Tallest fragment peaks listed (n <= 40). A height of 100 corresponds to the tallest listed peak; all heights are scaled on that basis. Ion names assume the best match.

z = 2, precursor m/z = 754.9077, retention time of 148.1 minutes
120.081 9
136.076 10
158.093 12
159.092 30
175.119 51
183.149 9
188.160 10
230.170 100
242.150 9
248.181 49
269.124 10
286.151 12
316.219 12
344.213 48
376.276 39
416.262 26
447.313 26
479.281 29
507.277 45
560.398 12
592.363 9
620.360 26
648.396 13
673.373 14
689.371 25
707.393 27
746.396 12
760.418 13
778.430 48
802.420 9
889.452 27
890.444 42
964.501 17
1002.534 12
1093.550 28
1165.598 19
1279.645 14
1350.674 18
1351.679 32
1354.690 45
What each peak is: 136.076 imm Y | 158.093 y1-17 | 159.092 imm W | 175.119 y1 | 230.170 intact tag | 242.150 int(LQ) | 286.151 y2-17 | 316.219 a1 | 344.213 b1 | 416.262 y3 | 479.281 a2 | 507.277 b2 | 592.363 a3 | 620.360 b3 | 707.393 b4 | 746.396 precursor-17^2 | 760.418 b5-18 | 778.430 b5 | 802.420 y6 | 889.452 y7 | 964.501 b6 | 1002.534 y8 | 1093.550 b7 | 1165.598 y9
Proposed peptides:
1. [TMT6plex]-NYISAWELQR (prob. 99%)
PTMs: a TMT 6/10/11-plex tag on the N-terminus
Molecular formula: C66[13C]4H106N17[15N]O19
Calculated monoisotopic mass: 1507.7986 Da
Mass error: +1.5 ppm
Matched intensity: 63%
Species: Homo sapiens
Stretches of unproven order: L8-Q9

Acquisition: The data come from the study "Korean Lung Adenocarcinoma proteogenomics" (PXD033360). The sample originates from Homo sapiens. The sample was digested using trypsin. Instrument = Q Exactive; fragmentation = HCD.